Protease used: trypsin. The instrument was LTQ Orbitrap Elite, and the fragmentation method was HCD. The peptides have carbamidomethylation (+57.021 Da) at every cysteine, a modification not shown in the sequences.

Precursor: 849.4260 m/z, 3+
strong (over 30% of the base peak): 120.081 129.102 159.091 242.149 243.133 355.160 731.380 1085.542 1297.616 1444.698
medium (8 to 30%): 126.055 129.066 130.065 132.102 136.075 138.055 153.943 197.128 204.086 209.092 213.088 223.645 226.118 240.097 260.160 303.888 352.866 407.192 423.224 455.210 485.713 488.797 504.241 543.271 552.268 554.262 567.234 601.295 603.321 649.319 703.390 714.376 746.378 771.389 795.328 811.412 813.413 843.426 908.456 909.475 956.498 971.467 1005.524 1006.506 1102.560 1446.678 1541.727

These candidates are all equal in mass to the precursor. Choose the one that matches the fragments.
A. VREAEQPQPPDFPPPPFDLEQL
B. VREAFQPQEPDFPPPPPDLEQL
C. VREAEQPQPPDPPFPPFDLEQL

B.

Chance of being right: 0.99
Matched peaks: b6 (731.380), b2-NH3++ (120.081), b12 (1444.698), b11 (1297.616), y2-H2O (242.149), b9 (1085.542), y2-NH3 (243.133), int. PQE (355.160), y9 (1005.524), y6 (714.376), int. PPPPPD (601.295), y8 (908.456), int. PPPPD (504.241), y2 (260.160), prec-H2O+++ (843.426), b11++ (649.319), int. PD (213.088), y7 (811.412), int. PPPD (407.192), int. QP (226.118), b8 (956.498), b5 (603.321), b13 (1541.727), a6 (703.390), int. PDFPP (554.262), y10 (1102.560), b9++ (543.271), int. PPDLE (552.268), y1 (132.102), int. PDLE (455.210), int. PPDL (423.224)